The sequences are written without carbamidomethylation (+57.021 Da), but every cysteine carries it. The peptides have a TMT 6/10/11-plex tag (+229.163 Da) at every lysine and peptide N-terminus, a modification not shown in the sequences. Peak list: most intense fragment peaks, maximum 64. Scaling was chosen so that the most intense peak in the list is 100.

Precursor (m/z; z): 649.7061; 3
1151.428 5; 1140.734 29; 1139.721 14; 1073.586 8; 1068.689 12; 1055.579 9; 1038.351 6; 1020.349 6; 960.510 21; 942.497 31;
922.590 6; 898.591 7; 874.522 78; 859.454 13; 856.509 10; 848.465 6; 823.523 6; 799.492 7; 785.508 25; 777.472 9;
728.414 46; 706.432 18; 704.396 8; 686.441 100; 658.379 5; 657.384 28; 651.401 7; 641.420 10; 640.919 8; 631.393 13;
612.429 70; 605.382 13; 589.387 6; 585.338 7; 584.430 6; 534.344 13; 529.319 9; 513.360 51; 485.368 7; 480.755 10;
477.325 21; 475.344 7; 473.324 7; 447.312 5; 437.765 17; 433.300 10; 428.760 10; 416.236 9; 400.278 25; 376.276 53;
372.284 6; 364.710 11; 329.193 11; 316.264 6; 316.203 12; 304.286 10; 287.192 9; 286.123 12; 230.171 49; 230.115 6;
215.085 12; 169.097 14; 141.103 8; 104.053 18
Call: ADLQAMTIPATQTK
Assignment confidence: 0.99
Other candidates: n/a
PTMs: only the fixed ones | Chemical formula: C79[13C]8H149N19[15N]2O26S | Precursor error: +2.7 ppm | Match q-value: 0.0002 | Taxon: Rattus norvegicus | Precursor neutral mass: 1946.096 Da | Order taken from the database: A1-D2
Assignments:
376.276 y1
477.325 y2
605.382 y3
706.432 y4
777.472 y5
874.522 y6
437.765 y6++
416.236 b2
529.319 b3
657.384 b4
728.414 b5
859.454 b6
960.510 b7
1073.586 b8
856.509 y6-H2O
428.760 y6-H2O++
942.497 b7-H2O
1055.579 b8-H2O
104.053 M immonium
230.171 intact tag

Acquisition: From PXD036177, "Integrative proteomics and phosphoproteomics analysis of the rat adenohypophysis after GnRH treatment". The specimen is from Rattus norvegicus. Sample details: material: adenohypophysis; multiplexed conditions: negative control and GnRH (gonadorelin) treated. Digested with trypsin. Instrument = Q Exactive HF; fragmentation = HCD.